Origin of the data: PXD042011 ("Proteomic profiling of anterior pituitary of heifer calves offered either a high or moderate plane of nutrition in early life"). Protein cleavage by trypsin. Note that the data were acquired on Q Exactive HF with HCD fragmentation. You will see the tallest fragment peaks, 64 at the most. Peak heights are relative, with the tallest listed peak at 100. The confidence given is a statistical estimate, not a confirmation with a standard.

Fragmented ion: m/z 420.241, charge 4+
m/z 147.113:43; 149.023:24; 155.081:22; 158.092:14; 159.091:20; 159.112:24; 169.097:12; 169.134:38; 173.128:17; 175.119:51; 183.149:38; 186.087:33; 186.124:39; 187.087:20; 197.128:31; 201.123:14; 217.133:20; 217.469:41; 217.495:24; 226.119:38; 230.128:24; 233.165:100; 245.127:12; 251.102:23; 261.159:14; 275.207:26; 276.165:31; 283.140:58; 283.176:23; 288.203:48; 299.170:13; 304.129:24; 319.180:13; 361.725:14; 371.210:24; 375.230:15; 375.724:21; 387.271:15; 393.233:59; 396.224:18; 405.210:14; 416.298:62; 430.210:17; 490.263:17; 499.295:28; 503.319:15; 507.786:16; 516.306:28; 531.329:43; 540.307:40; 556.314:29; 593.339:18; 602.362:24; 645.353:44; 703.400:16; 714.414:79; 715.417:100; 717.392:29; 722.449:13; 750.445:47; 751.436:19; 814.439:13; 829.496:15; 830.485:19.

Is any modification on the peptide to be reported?
No reportable modification.

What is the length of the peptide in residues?
14 residues long.

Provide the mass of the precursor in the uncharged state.
1676.935 Da; that is (m/z − 1.00728) times 4.

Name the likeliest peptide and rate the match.
RVHFPIPQAEIDKK
Confidence in the match: 99%

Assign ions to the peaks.
147.113 -> y1 | 275.207 -> y2 | 503.319 -> y4 | 703.400 -> y6 | 393.233 -> b3 | 540.307 -> b4 | 319.180 -> b5 2+ | 750.445 -> b6 | 375.724 -> b6 2+ | 814.439 -> y7-NH3 | 375.230 -> b3-H2O | 722.449 -> a6

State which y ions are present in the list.
y1, y2, y4 and y6.

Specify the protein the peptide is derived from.
Transforming growth factor beta receptor type 3 (TGFBR3, A0A3Q1M0W4), residues 684 to 697.

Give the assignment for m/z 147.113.
The ion y1 accounts for m/z 147.113: the last residue (K), charge 1+.